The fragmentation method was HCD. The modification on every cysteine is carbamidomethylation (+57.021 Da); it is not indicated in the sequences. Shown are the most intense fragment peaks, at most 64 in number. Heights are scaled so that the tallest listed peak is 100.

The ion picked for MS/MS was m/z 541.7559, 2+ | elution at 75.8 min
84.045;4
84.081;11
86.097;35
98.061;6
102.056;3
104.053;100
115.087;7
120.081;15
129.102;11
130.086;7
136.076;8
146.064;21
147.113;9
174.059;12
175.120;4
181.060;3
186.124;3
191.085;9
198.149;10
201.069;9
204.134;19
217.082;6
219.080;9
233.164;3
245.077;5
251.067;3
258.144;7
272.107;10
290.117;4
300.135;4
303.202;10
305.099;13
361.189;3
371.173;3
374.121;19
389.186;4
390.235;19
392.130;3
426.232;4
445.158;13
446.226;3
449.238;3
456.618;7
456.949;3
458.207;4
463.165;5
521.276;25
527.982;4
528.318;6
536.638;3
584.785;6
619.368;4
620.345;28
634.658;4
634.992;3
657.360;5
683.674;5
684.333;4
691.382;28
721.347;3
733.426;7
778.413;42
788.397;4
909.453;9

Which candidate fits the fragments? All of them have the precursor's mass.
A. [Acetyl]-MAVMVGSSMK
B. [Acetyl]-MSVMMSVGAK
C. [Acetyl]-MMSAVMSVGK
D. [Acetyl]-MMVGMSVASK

Best fit: C
Compare the matched b and y ions: 3 for A, 3 for B, 13 for C and 5 for D.

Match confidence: 99%
Marked peaks:
- 84.081: Imm-K-NH3
- 104.053: Imm-M
- 129.102: y1-H2O
- 130.086: y1-NH3
- 146.064: a1
- 147.113: y1
- 174.059: b1
- 186.124: y2-H2O
- 191.085: MS-CO internal
- 201.069: MS-H2O internal
- 204.134: y2
- 219.080: MS internal
- 258.144: SAV internal
- 272.107: MSA-H2O internal
- 290.117: MSA internal
- 303.202: y3
- 305.099: b2
- 374.121: b3-H2O
- 389.186: MSAV internal
- 390.235: y4
- 392.130: b3
- 445.158: b4-H2O
- 446.226: y9-H2O++
- 463.165: b4
- 521.276: y5
- 620.345: y6
- 691.382: y7
- 778.413: y8
- 909.453: y9